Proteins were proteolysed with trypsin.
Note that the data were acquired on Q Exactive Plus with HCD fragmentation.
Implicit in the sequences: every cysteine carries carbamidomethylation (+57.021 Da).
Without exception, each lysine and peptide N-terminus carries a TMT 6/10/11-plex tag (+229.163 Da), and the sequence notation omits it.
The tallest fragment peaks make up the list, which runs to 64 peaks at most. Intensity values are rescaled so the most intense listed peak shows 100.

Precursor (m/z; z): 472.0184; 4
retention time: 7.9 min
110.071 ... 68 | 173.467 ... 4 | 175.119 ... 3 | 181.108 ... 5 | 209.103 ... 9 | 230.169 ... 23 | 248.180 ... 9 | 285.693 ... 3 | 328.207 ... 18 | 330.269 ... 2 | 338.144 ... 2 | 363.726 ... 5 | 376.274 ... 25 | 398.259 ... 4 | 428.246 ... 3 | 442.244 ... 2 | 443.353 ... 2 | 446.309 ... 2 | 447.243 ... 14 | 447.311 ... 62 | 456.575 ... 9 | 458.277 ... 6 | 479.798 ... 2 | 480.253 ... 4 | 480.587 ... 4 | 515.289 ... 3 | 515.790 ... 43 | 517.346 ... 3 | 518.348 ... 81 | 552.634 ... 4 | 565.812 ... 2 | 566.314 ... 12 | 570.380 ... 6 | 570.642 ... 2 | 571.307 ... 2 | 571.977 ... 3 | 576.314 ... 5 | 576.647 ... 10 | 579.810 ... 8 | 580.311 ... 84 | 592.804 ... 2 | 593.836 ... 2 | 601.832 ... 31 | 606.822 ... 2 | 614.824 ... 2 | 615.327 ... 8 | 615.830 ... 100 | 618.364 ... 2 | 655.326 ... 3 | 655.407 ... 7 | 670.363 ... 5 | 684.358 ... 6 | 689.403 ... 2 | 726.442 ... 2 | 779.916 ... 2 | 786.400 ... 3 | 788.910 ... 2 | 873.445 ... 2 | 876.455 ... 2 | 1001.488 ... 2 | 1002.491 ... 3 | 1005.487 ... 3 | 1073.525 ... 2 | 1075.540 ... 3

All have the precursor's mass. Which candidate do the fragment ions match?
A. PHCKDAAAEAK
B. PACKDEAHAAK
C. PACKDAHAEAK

Best fit: B
Matches among the b and y ions: 4 for A, 17 for B and 8 for C.

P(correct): 99%
Annotation: 110.071 = imm H, 181.108 = internal-AH-CO, 209.103 = internal-AH, 230.169 = cleaved tag, 328.207 = y4++, 338.144 = internal-EAH, 363.726 = y5++, 376.274 = y1, 398.259 = b2, 428.246 = y6++, 447.311 = y2, 456.575 = b8+++, 458.277 = b4++, 480.253 = b9+++, 480.587 = b9+++ isotope, 515.790 = b5++, 518.348 = y3, 571.307 = b6-H2O++, 580.311 = b6++, 606.822 = b7-H2O++, 615.830 = b7++, 655.407 = y4, 684.358 = b8++, 726.442 = y5, 779.916 = y10++